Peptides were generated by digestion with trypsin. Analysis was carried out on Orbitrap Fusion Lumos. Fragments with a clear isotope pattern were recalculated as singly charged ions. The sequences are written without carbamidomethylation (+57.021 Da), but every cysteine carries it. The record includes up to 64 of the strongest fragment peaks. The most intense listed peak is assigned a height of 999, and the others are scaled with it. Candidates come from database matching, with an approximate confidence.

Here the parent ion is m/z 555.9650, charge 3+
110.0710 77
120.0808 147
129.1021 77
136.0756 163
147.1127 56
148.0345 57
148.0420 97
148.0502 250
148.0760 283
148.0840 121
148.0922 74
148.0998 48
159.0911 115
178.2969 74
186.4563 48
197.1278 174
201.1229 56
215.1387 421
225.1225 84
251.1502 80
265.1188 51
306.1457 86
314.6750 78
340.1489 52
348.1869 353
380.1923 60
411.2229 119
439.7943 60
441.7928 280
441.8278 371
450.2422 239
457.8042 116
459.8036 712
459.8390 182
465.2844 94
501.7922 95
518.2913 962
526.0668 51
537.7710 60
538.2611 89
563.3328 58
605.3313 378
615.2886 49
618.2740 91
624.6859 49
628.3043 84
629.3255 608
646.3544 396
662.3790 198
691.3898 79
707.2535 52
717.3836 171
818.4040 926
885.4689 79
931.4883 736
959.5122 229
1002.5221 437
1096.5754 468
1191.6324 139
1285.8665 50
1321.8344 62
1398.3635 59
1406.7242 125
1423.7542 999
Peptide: ELDVLHELAQGLSNK, probability 0.99
Molecular formula: C72H120N20O25
Monoisotopic mass: 1664.8733 Da
Precursor mass error: -0.1 ppm
Intensity explained: 61%
Cleavages seen: 9 of 14
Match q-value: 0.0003
Precursor neutral mass: 1664.873 Da
Order not fixed by the main ion series: E1-L2, D3-V4, E7-L8, G11-L12, S13-N14
Identified fragments:
110.0710,immonium H
129.1021,y1-H2O
147.1127,y1
201.1229,internal LS
215.1387,a2
225.1225,b2-H2O
251.1502,internal LH
314.6750,y6-H2O²⁺
340.1489,b3-H2O
348.1869,y3
380.1923,internal LHE
518.2913,y5
605.3313,y11²⁺
629.3255,y6-NH3
646.3544,y6
717.3836,y7
818.4040,b7-H2O
931.4883,b8-H2O
959.5122,y9
1002.5221,b9-H2O
1096.5754,y10
1191.6324,y11-H2O
1406.7242,y13-NH3
1423.7542,y13